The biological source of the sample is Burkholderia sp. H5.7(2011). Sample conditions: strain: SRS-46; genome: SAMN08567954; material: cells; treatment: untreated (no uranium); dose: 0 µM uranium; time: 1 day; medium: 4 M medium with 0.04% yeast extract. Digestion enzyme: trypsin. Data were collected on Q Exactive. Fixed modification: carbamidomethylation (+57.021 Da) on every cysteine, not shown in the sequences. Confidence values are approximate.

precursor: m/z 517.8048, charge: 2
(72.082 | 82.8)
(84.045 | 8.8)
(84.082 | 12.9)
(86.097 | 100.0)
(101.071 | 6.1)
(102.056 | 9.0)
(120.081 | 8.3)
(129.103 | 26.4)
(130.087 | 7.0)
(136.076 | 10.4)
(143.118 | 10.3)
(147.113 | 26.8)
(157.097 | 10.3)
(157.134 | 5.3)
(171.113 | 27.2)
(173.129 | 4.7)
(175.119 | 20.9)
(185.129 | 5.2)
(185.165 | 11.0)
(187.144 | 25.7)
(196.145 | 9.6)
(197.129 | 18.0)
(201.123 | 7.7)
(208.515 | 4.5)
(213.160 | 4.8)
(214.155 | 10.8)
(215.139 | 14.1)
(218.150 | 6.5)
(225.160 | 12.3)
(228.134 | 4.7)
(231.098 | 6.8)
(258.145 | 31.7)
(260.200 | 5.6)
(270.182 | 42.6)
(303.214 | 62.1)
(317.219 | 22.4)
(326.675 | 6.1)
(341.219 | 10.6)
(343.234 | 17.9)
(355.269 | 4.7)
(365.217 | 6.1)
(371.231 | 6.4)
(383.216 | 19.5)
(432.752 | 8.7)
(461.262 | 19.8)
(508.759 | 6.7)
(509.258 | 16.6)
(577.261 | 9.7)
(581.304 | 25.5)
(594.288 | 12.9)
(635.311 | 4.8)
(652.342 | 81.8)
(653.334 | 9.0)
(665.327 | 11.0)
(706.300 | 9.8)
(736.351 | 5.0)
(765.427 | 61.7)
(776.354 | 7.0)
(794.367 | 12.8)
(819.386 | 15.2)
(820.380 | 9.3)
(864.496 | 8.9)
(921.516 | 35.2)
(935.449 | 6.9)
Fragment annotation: y1 +R (175.119) | y2 +K (303.214) | y4 +YD (581.304) | y5 +A (652.342) | y5^2 (326.675) | y6 +I (765.427) | y6^2 (383.216) | y7 +V (864.496) | y7^2 (432.752) | y8 +G (921.516) | y8^2 (461.262) | b2 +IG (171.113) | b3 +V (270.182) | y5-NH3 (635.311) | a2 (143.118) | internal GV-CO (129.103) | internal GV (157.097) | internal IA-CO (157.134) | internal IA (185.129) | internal VI-CO (185.165) | internal VI (213.160) | internal GVIA (341.219) | Imm-V (72.082) | Imm-K-NH3 (84.082) | Imm-L/I (86.097) | Imm-Y (136.076)
Ranking:
1. IGVIAYDKR (prob. 0.99)
Explained intensity: 63%; Bonds covered: 7 of 8; Precursor neutral mass: 1033.595 Da; Order taken from the database: Y6-D7